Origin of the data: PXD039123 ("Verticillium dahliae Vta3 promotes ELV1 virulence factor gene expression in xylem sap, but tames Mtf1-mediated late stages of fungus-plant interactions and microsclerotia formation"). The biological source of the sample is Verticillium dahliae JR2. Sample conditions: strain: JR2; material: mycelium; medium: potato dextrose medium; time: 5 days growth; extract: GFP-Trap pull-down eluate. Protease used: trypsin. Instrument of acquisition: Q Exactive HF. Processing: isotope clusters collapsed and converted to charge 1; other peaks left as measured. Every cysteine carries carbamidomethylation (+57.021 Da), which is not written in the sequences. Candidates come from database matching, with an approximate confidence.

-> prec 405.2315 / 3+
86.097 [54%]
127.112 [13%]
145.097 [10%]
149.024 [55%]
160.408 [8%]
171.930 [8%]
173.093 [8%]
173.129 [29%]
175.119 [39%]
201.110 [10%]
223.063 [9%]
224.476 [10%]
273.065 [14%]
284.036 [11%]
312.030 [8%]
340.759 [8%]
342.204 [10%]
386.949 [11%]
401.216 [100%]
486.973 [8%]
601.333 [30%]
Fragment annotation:
175.119  y1 +R
401.216  y3 +PE
201.110  y3(2+)
601.333  y5 +SI
173.093  b2 +TA
145.097  a2
342.204  LEV internal
86.097  imm. L/I
Best match: TALEVVSIPER [90%]
Molecular formula: C53H92N14O18
Mass error: +1.0 ppm
Matched intensity: 57%
Cleavages seen: 4 of 10
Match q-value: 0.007
Source protein: Glutamate dehydrogenase (BJF96_g5908, A0A2J8CWT2)